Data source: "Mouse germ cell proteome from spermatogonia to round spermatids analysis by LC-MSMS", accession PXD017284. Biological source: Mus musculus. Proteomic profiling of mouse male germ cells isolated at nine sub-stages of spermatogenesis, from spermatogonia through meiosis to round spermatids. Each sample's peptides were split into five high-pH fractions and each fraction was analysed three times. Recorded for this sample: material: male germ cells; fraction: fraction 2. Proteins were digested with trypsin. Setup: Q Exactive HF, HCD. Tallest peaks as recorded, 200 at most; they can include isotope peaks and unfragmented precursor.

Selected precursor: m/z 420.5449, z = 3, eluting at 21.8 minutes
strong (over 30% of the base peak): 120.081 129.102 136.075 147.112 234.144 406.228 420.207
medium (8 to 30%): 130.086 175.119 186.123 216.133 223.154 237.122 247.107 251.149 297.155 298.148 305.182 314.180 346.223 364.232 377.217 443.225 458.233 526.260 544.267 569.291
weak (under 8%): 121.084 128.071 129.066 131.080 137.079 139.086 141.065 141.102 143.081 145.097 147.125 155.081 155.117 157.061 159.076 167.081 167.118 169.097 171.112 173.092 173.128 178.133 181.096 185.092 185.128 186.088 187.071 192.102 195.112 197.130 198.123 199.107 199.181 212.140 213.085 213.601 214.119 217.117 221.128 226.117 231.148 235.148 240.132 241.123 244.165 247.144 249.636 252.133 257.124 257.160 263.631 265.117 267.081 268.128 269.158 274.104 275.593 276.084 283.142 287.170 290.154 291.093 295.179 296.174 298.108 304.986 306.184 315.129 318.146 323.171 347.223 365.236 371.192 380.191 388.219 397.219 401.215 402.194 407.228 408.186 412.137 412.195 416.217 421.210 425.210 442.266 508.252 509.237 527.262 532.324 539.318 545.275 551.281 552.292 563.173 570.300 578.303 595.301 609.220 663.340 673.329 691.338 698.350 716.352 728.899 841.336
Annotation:
mz,ion
147.112,y1
234.144,y2
305.182,y3
406.228,y4
569.291,y5
716.352,y6
186.123,b2
314.180,b3
443.225,b4
544.267,b5
691.338,b6
129.102,y1-H2O
130.086,y1-NH3
216.133,y2-H2O
217.117,y2-NH3
287.170,y3-H2O
388.219,y4-H2O
551.281,y5-H2O
698.350,y6-H2O
169.097,b2-NH3
296.174,b3-H2O
297.155,b3-NH3
425.210,b4-H2O
213.601,b4-NH3(2+)
526.260,b5-H2O
263.631,b5-H2O(2+)
673.329,b6-H2O
663.340,a6
131.080,int AS-CO
141.065,int AS-H2O
145.097,int TA-CO
155.081,int TA-H2O
159.076,int AS
173.092,int TA
186.088,int GQ
237.122,int YT-CO
247.107,int YT-H2O
265.117,int YT
315.129,int GQE
120.081,Imm-F
136.075,Imm-Y
121.084,Imm-F iso1
137.079,Imm-Y iso1
235.148,y2 iso1
306.184,y3 iso1
407.228,y4 iso1
527.262,b5-H2O iso1
545.275,b5 iso1
Top candidate: KGQETFYTASK
Probability: 99%
Close rivals: none
Mods: none
Elemental formula: C56H86N14O19
Monoisotopic mass: 1258.6194 Da
Share of listed intensity explained: 65%
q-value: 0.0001
Protein match: Thioredoxin reductase 3 (Txnrd3, Q99MD6)
Species: Mus musculus
Measured neutral mass: 1258.613 Da